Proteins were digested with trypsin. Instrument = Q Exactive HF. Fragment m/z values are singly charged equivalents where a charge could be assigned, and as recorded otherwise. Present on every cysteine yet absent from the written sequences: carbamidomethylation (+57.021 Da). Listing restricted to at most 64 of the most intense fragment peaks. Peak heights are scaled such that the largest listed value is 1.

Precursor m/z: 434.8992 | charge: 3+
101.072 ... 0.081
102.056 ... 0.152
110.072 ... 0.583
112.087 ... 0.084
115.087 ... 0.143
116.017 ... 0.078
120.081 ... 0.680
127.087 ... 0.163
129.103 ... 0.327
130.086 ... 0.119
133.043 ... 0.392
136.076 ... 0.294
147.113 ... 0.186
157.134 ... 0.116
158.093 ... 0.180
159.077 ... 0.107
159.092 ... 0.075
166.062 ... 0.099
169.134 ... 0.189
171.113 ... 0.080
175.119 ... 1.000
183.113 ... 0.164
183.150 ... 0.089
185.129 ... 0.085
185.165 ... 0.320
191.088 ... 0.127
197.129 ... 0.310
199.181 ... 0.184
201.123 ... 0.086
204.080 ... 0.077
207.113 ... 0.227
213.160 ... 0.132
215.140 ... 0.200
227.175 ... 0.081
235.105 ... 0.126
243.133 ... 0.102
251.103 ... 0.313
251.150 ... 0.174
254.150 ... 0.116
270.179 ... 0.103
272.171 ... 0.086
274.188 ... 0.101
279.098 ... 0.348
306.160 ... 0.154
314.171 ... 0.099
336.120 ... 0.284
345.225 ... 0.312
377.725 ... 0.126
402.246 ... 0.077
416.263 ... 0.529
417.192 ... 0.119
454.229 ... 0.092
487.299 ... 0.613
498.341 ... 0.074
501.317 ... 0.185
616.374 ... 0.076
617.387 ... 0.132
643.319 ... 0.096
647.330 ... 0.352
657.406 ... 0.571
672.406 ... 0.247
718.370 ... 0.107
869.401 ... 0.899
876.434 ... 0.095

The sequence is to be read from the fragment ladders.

For precursor m/z 434.8992 and charge 3+: neutral mass 1301.676 Da.

y series, read from the C-terminus, starting from water plus a proton (19.018):
y1 175.119: +156.101 = R
y2 274.188: +99.069 = V
y3 345.225: +71.037 = A
y4 416.263: +71.038 = A
y5 487.299: +71.036 = A
y6 647.330: +160.031 = C(+57.02)
y7 718.370: +71.040 = A
y9 876.434: +158.064 = a gap that could be A + S, or G + T
The gap from the last y ion to the whole peptide (MH+) is 426.25, which corresponds to an unassigned stretch

The b ions, taken from the N-terminus, build up from a proton (1.007):
b2 243.133: +242.126 = a gap that could be E + L/I, or K + N
b3 314.171: +71.038 = A

b 314.171 plus y 876.434 differs from the neutral mass plus two protons by 113.09 = L/I

Together the steps give [gap 242.126]AL[gap 158.064]ACAAAVR, with each open stretch written as its mass. L = Leu or Ile.

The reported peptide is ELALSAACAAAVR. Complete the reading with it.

Gap 242.126 -> EL (242.127)
Gap 158.064 -> SA (158.069)
Calculated mass 1301.676 Da; observed 1301.676 Da.

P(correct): 99%
Marked peaks: 175.119 -> y1 | 274.188 -> y2 | 345.225 -> y3 | 416.263 -> y4 | 487.299 -> y5 | 647.330 -> y6 | 718.370 -> y7 | 876.434 -> y9 | 243.133 -> b2 | 314.171 -> b3 | 158.093 -> y1-NH3 | 102.056 -> a1 | 215.140 -> a2 | 112.087 -> Imm-R-NH3 | 133.043 -> Imm-C(cam)